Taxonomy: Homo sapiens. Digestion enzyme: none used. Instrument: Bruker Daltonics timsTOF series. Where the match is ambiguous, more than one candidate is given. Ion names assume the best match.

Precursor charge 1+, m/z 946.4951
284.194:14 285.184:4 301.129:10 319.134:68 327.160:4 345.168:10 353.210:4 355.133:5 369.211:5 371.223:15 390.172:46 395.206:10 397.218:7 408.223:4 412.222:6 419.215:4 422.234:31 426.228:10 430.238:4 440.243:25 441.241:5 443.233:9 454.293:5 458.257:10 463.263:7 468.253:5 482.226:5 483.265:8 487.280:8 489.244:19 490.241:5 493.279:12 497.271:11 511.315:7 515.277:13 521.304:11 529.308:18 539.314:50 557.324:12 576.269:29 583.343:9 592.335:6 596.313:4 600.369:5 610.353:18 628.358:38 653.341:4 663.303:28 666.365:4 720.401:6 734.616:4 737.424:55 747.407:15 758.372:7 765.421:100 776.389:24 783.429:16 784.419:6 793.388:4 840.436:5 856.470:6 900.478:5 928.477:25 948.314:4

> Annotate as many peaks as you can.
mz,ion
284.194,b3
301.129,y2-H2O
319.134,y2
345.168,SSVA internal
353.210,b4-H2O
371.223,b4
390.172,y3
395.206,SVAH internal
440.243,b5-H2O
441.241,b5-H2O isotope
458.257,b5
489.244,y4
490.241,y4 isotope
539.314,b6-H2O
557.324,b6
576.269,y5
600.369,a7
610.353,b7-H2O
628.358,b7
663.303,y6
737.424,a8
747.407,b8-H2O
758.372,y7-H2O
765.421,b8
776.389,y7
928.477,precursor-H2O

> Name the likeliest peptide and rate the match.
AVISSVAHY (near certain)